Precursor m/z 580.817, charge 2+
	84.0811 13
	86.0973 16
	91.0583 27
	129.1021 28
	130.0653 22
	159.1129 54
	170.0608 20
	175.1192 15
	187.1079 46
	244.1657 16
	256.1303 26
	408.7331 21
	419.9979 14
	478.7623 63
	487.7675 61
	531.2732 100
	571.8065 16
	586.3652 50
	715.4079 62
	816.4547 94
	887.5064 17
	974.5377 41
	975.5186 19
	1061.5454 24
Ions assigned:
  244.1657 y2
  586.3652 y5
  715.4079 y6
  816.4547 y7
  408.7331 y7²⁺
  887.5064 y8
  974.5377 y9
  487.7675 y9²⁺
  1061.5454 y10
  531.2732 y10²⁺
  187.1079 b2
  129.1021 y1-H2O
  478.7623 y9-H2O²⁺
  256.1303 b3-H2O
  159.1129 a2
  571.8065 p-H2O²⁺
  84.0811 imm. K-NH3
Shortlist: {"VSSATESVRPK": 0.99}
Chemical formula: C48H85N15O18; Calculated mass: 1159.6197 Da; Intensity explained: 85%; Protein's organism: Frankia alni; Measured neutral mass: 1159.619 Da

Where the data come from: Sample: Frankia alni. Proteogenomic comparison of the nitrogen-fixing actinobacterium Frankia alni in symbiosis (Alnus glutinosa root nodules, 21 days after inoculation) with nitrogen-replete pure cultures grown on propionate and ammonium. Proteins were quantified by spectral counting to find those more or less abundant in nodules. Sample details: strain: ACN14a. Proteolytic enzyme: trypsin. Tandem mass spectra were obtained on Q Exactive HF.